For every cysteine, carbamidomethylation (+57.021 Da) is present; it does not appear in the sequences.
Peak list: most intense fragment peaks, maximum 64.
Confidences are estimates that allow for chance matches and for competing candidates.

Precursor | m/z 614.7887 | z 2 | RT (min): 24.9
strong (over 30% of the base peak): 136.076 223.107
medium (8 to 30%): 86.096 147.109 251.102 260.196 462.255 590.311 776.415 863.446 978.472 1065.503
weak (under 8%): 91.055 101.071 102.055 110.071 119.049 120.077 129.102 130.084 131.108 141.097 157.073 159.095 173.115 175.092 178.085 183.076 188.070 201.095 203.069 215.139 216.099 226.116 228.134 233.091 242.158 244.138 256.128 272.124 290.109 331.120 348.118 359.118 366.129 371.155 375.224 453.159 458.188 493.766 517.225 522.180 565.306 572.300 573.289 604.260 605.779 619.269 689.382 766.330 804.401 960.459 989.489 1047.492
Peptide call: YSDSSVQSDIK (99%)
Modified residues: none
Elemental formula: C51H81N13O22
Monoisotopic mass: 1227.5619 Da
Precursor error: +0.8 ppm
Intensity explained: 76%
Cleavages seen: 9 of 10
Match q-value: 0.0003
Observed mass: 1227.563 Da
Assignments: immonium L/I 86.096, immonium Q 101.071, y_1-H2O 129.102, y_1-NH3 130.084, immonium Y 136.076, internal QS 216.099, a_2 223.107, internal VQ 228.134, b_2-H2O 233.091, b_2 251.102, y_2 260.196, b_3-H2O 348.118, b_3 366.129, y_3 375.224, b_4 453.159, y_4 462.255, b_5-H2O 522.180, y_5-H2O 572.300, y_5-NH3 573.289, y_5 590.311, precursor-H2O++ 605.779, y_6 689.382, y_7 776.415, y_8 863.446, y_9-H2O 960.459, y_9 978.472, y_10-H2O 1047.492, y_10 1065.503

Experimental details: The material is from Musa AAB Group. Sample conditions: material: fruit pulp; extract: phenol extraction, ammonium acetate precipitation, tryptic digest. Protease: trypsin. Spectra from Q Exactive.